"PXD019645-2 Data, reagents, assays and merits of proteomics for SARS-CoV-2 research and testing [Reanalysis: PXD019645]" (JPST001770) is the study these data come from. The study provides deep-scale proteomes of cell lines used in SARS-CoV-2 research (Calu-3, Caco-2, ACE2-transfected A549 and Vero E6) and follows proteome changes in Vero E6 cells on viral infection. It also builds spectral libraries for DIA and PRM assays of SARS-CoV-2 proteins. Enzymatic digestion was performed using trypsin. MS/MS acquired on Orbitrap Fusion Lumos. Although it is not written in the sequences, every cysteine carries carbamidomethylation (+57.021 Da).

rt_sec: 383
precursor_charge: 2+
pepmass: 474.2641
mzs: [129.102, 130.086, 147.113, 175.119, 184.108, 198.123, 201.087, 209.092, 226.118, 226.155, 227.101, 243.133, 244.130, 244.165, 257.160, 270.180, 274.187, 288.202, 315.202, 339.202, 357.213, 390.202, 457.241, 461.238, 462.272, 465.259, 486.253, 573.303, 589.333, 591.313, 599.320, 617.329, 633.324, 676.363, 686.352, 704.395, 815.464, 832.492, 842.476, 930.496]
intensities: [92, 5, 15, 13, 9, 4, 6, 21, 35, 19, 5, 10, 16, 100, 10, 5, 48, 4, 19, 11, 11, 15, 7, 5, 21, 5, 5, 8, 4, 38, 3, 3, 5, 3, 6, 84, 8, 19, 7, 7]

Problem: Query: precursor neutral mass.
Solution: 946.514 Da, calculated as (m/z − 1.00728) × 2.

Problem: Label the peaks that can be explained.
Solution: 147.113 (y1), 244.165 (y2), 315.202 (y3), 462.272 (y4), 591.313 (y5), 704.395 (y6), 832.492 (y7), 244.130 (b2), 357.213 (b3), 486.253 (b4), 633.324 (b5), 129.102 (y1-H2O), 130.086 (y1-NH3), 226.155 (y2-H2O), 573.303 (y5-H2O), 815.464 (y7-NH3), 226.118 (b2-H2O), 227.101 (b2-NH3), 339.202 (b3-H2O), 686.352 (b6-H2O), 465.259 (parent-H2O²⁺), 243.133 (int(LE)), 390.202 (int(LEF)), 461.238 (int(LEFA))

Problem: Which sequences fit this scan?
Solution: DKLEFAPK
Certainty: confident

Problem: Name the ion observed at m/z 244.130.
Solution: Ion b2 is the peak at m/z 244.130: the first 2 residues (DK), charge 1+.

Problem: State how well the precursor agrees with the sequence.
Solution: m/z (calc) = 474.2635; error = +1.3 ppm.

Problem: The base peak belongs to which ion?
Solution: That peak, m/z 244.165, is y2: the last 2 residues (PK), charge 1+.

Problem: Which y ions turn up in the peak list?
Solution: y1, y2, y3, y4, y5, y6 and y7.